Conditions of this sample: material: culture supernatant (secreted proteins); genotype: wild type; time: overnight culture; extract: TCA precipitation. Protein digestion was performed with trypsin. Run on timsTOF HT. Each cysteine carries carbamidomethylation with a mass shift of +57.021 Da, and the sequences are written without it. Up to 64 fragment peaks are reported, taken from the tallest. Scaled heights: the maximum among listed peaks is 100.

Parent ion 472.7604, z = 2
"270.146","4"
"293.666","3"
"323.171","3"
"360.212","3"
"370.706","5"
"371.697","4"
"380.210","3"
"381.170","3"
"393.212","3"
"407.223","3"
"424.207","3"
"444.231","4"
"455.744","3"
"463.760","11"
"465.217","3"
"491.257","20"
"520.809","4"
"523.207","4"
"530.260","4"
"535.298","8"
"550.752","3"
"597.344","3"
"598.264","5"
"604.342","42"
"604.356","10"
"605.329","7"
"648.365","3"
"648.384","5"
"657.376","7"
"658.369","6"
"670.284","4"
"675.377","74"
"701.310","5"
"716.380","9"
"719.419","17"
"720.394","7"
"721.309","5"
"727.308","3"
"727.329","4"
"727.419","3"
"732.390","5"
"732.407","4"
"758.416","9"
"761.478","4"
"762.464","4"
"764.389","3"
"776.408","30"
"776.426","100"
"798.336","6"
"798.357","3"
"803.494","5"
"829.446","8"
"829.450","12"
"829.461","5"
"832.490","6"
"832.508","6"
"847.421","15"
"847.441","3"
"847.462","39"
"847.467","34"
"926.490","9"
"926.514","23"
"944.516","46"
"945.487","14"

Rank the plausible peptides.
PATALSGATR (confidence 0.99)

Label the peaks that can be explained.
- b3, 270.146
- y6-18^2, 293.666
- b4-18, 323.171
- p-18^2, 463.760
- y5, 491.257
- y6, 604.342
- y7, 675.377
- y8-18, 758.416
- y8, 776.426
- y9-18, 829.450
- y9, 847.462
- p, 944.516

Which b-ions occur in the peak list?
b3.

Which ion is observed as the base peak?
m/z 776.426 represents y8, namely the last 8 residues (TALSGATR), charge 1+.

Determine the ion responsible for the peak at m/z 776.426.
The ion y8 gives the peak at m/z 776.426; it corresponds to the last 8 residues (TALSGATR), charge 1+.

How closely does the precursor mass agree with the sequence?
The m/z should be 472.7616 in theory, so the error is -2.6 ppm.